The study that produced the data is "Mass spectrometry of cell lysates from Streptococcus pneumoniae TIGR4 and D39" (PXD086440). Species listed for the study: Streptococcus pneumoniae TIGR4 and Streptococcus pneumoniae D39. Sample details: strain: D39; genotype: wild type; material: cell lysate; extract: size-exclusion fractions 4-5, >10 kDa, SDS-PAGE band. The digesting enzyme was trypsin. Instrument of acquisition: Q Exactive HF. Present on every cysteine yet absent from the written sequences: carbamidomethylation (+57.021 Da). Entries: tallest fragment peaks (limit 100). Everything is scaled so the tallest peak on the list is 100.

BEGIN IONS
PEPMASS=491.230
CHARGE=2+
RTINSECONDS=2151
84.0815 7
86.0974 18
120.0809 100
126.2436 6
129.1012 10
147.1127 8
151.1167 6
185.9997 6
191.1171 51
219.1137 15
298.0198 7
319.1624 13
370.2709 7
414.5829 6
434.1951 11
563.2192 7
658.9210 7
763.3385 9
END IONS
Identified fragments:
84.0815: imm K-NH3
86.0974: imm L/I
120.0809: imm F
129.1012: y1-H2O
147.1127: y1
191.1171: a2
219.1137: b2
319.1624: y3
434.1951: y4
763.3385: y7
Call: FASLEDGDK - 99%
Mods: none
Intensity explained: 83%
Backbone bonds with an ion: 4 of 8
From protein: Peptide chain release factor 3 (prfC, Q04M39)
Residues: 196-204
Organism: Streptococcus pneumoniae
Measured neutral mass: 980.445 Da